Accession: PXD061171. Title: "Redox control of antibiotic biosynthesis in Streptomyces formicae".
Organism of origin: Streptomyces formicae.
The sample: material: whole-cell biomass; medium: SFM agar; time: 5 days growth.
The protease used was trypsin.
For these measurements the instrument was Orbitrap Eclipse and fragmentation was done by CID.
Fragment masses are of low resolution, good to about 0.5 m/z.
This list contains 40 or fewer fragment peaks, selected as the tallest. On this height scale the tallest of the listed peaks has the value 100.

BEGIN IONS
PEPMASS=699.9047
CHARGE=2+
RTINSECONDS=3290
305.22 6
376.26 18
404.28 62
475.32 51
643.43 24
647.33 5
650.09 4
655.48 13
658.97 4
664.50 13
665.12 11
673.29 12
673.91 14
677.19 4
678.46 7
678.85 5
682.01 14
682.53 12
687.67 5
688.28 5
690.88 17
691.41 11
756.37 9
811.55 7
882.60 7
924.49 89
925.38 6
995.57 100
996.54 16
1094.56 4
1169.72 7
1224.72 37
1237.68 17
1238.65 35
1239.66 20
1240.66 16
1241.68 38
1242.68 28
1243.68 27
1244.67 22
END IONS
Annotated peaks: 756.37 = y(7)+; 924.49 = y(9)+ +PA; 995.57 = y(10)+ +A; 475.32 = b(2)+ +[TMTpro]-VA; 643.43 = b(4)+ +PA; 811.55 = b(6)+ +PA; 882.60 = b(7)+ +A; 1224.72 = b(10)+ +LND; 376.26 = a(1)+; 404.28 = b(1)+ or y(3)+; 690.88 = parent-H2O++; 925.38 = y(9)+ 13C; 996.54 = y(10)+ 13C
Top candidate: [TMTpro]-VAPAPAALNDR (prob. 99%)
Molecular formula: C55[13C]7H104N16[15N]2O18 | Error: -0.2 ppm | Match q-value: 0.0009 | Taxon: Streptomyces formicae | Neutral mass: 1397.795 Da